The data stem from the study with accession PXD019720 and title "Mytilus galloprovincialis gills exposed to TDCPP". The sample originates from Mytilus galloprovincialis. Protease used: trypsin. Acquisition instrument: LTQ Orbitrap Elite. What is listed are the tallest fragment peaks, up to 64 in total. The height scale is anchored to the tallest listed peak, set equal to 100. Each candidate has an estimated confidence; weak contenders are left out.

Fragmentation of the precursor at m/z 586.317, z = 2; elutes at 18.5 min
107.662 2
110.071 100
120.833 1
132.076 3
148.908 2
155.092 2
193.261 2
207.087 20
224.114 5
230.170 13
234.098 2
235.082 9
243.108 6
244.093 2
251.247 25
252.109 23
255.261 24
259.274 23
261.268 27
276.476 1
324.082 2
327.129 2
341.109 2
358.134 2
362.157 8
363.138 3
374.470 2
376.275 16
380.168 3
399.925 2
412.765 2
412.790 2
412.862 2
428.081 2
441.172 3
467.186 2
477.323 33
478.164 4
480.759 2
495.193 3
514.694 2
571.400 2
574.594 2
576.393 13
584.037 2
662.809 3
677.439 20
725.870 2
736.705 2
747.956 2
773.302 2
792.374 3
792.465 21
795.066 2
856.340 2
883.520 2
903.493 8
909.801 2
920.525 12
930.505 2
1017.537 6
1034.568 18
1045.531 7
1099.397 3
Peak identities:
y1 +K[TMT6plex]: 376.275
y2 +T: 477.323
y3 +V: 576.393
y4 +T: 677.439
y5 +D: 792.465
y6 +Q: 920.525
y7 +N: 1034.568
b2 +HN: 252.109
b3 +Q: 380.168
b4 +D: 495.193
y6-NH3: 903.493
y7-NH3: 1017.537
b2-H2O: 234.098
b2-NH3: 235.082
b3-H2O: 362.157
b3-NH3: 363.138
b4-NH3: 478.164
a2: 224.114
internal NQ: 243.108
internal QD: 244.093
internal NQD: 358.134
immonium H: 110.071
tag ion: 230.170
Ranking:
1. HNQDTVTK[TMT6plex] (99%)
Modified residues: a TMT 6/10/11-plex tag on K8
Calculated mass: 1170.6196 Da
Protein's organism: Mytilus galloprovincialis
Measured neutral mass: 1170.619 Da
Order not shown by the fragments: none